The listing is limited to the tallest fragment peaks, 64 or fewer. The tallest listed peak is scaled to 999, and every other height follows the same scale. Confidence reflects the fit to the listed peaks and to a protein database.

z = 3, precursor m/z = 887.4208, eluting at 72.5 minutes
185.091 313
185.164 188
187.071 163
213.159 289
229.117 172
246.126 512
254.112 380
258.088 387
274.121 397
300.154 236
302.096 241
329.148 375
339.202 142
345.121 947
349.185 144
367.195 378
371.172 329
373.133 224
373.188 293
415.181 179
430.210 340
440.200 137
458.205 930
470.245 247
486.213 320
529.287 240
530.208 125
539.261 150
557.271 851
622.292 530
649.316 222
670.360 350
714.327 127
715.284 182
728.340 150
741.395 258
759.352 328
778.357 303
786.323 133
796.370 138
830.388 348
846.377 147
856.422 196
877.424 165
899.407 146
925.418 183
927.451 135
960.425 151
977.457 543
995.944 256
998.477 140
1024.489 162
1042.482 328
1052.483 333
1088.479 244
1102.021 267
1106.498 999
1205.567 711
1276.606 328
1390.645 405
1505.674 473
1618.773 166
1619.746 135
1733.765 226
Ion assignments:
329.148  y2
622.292  y5
759.352  y6
830.388  y7
977.457  y8
1106.498  y9
1205.567  y10
1276.606  y11
1390.645  y12
1505.674  y13
1618.773  y14
1733.765  y15
960.425  y17++
995.944  y18++
1052.483  y19++
1102.021  y20++
185.091  b2
345.121  b3
458.205  b4
557.271  b5
670.360  b6
741.395  b7
856.422  b8
927.451  b9
1042.482  b10
1088.479  y9-H2O
440.200  b4-H2O
539.261  b5-H2O
430.210  a4
185.164  internal IV-CO
187.071  internal AD
213.159  internal IV
229.117  internal DL
246.126  internal C[+57.0215]I-CO
258.088  internal PC[+57.0215]
274.121  internal C[+57.0215]I
300.154  internal LAD
302.096  internal DAD
371.172  internal PC[+57.0215]I
373.133  internal ADAD
373.188  internal C[+57.0215]IV
415.181  internal DADL
Proposed sequence: SPC[+57.0215]IVLADADLDNAVEFAHHGVFY
Estimated confidence: high, 99%
Modified residues: carbamidomethylation on C3; Chemical formula: C120H174N30O37S; Neutral mass: 2659.241 Da; Order not fixed by the main ion series: S1-P2, H20-V22, F23-Y24

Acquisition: The biological material was derived from Homo sapiens. Conditions of this sample: run type: fraction series; material: primary fibroblasts, quiescent; genotype: mixed 1:1: Atg5 knockout and wild type with vector; method: SILAC 13C6 Arg/Lys heavy (wild type) vs light (Atg5-/-), high-pH fractionation, Q Exactive; silac mix: heavy wild type plus vector, light Atg5-/-; fraction: fraction 5. The technique used to fragment the peptides was HCD.